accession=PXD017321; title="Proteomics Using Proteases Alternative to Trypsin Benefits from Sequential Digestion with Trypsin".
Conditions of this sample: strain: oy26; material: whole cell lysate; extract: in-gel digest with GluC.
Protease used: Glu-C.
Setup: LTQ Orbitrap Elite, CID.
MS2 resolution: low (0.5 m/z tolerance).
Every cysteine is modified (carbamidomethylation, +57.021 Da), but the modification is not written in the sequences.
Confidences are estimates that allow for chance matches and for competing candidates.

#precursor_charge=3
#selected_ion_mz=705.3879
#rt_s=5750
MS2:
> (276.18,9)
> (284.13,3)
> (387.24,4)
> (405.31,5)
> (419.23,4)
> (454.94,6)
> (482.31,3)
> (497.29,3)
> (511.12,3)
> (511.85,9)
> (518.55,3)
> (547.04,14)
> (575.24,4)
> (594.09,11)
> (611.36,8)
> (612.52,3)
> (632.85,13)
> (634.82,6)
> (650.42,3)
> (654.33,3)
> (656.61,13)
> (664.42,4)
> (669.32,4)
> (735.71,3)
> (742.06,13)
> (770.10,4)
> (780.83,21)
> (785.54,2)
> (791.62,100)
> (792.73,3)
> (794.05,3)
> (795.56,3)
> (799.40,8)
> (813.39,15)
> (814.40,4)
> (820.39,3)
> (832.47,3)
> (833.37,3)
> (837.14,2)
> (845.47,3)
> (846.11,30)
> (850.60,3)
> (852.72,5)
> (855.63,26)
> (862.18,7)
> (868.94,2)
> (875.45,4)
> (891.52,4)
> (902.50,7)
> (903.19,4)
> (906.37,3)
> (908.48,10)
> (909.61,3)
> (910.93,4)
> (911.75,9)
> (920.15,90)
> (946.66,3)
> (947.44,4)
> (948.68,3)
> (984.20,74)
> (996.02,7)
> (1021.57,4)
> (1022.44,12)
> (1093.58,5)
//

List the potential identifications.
{"VQAKIAPSLLAGDFANLEKE": "secure"}

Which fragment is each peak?
276.18 y2; 405.31 y3; 1022.44 y9; 1093.58 y10; 611.36 b6; 795.56 b8; 1021.57 b10; 547.04 b11 2+; 632.85 b13 2+; 742.06 b15 2+; 855.63 b17 2+; 920.15 b18 2+; 984.20 b19 2+; 656.61 b19 3+; 387.24 y3-H2O; 832.47 y7-H2O; 947.44 y8-H2O; 891.52 b9-NH3; 908.48 b9 or y17 2+; 612.52 b6 iso1

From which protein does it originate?
Ribulose-phosphate 3-epimerase (SPAC31G5.05c, O14105), residues 2 to 21.